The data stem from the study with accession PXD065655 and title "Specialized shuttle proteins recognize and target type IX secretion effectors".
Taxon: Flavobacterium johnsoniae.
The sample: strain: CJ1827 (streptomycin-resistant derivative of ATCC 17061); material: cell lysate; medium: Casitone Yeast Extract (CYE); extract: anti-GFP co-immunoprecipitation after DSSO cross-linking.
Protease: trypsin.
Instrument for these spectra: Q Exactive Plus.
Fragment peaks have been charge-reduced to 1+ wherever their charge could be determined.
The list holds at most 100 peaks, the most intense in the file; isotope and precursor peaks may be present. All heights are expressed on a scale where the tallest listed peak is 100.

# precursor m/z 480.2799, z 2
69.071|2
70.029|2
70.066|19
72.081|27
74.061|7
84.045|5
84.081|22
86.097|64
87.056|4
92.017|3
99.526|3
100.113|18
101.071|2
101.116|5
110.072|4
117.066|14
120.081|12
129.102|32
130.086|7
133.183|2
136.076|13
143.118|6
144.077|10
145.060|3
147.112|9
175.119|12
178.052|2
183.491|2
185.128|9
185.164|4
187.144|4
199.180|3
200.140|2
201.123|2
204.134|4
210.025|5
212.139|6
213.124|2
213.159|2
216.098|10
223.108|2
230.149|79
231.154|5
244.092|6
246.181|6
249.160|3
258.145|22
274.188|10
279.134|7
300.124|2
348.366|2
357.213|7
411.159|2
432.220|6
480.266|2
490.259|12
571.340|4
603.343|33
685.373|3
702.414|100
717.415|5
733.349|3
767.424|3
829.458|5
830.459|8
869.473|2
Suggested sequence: [+57.0215]-SIVISEVR (85%); anything else (15%)
Matched intensity: 57%; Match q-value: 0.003; Precursor neutral mass: 958.545 Da; Order taken from the database: S5-E6
Fragment ions: 175.119: y1, 274.188: y2, 490.259: y4, 603.343: y5, 702.414: y6, 145.060: b1, 258.145: b2, 357.213: b3, 767.424: b7-H2O, 117.066: a1, 230.149: a2, 185.164: internal IV-CO, 201.123: internal IS, 213.159: internal IV, 72.081: imm(V), 84.045: imm(E-H2O), 86.097: imm(L/I), 231.154: a2 M+1